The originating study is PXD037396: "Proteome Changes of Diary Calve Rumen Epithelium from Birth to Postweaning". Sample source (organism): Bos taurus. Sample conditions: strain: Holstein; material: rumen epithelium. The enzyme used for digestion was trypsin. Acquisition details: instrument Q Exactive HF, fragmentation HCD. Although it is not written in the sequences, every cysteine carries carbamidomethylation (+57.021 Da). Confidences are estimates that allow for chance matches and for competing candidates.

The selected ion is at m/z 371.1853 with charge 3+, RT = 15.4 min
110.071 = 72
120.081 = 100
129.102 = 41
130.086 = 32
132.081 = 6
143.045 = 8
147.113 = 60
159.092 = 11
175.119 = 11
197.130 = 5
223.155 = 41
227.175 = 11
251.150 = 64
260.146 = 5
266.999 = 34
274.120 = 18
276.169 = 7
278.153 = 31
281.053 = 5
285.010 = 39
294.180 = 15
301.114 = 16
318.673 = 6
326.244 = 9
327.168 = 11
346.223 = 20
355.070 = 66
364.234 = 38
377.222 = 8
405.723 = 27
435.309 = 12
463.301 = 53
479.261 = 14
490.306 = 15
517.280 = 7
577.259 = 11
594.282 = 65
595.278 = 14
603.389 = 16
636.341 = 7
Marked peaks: [(110.071, "H immonium"), (129.102, "y1-18"), (130.086, "y1-17"), (147.113, "y1"), (159.092, "W immonium"), (274.120, "a2"), (405.723, "y6^2"), (517.280, "y4"), (577.259, "b4-18"), (595.278, "b4")]
Proposed peptides:
1) DWHRPCLK (prob. 90%)
PTMs: only the fixed ones
Monoisotopic mass: 1110.5393 Da
Neutral mass: 1110.534 Da
Residues whose order the peaks leave open: D1-W2, H3-R4, P5-L7